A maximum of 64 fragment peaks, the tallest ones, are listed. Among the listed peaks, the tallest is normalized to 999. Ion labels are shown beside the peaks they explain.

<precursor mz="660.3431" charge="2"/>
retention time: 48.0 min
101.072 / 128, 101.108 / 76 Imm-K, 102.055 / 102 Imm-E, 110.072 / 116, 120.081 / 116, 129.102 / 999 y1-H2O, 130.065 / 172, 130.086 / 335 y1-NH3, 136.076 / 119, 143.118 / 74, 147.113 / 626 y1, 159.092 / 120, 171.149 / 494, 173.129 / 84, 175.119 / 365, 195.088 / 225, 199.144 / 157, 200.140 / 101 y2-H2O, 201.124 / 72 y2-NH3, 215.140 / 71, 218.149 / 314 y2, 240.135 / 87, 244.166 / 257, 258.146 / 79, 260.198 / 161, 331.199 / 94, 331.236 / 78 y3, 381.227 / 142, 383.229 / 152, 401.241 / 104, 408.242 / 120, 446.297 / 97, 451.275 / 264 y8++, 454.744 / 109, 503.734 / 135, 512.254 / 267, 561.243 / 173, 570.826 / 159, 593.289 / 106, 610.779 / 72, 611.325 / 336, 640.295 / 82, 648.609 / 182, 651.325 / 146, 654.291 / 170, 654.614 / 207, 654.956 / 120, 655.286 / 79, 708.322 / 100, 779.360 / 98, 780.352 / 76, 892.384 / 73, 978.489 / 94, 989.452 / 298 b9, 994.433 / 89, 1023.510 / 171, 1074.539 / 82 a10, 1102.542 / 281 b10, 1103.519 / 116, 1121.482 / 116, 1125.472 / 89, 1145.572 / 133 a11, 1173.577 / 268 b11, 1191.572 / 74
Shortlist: {"SSEDIRTEALAK": "very likely"}
Precursor mass error: -0.9 ppm; Intensity explained: 37%; Bonds covered: 4 of 11; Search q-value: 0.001; Protein's organism: Homo sapiens; Precursor neutral mass: 1318.672 Da; Residues whose order the peaks leave open: S1-D4, I5-A9

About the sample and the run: Organisms in this study: Homo sapiens and Mus musculus. The proteins had been digested by trypsin. Tandem mass spectra were obtained on Q Exactive.